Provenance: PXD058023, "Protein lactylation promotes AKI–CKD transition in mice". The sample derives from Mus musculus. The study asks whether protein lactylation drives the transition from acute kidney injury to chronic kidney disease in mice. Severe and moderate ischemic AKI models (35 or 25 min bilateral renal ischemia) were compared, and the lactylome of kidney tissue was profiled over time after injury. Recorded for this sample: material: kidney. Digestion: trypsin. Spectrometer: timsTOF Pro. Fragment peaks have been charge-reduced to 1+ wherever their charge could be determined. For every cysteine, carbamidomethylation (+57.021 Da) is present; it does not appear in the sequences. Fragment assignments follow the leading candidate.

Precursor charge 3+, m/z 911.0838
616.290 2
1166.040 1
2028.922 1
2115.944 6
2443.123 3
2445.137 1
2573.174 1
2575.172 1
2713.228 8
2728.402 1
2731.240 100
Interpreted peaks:
2028.922 → y17
2115.944 → y18 +S
2573.174 → y21 +ENK[hydroxyisobutyryl]
616.290 → b5
2731.240 → precursor
Sequence: ASENK[hydroxyisobutyryl]SFDIFCDVGHM[Oxidation]ALDTLMK
Chance of being right: 20%
Not ruled out: ASENK[hydroxyisobutyryl]SFDIFCDVGHMALDTLM[Oxidation]K (15%)
These differ only in where the modification sits.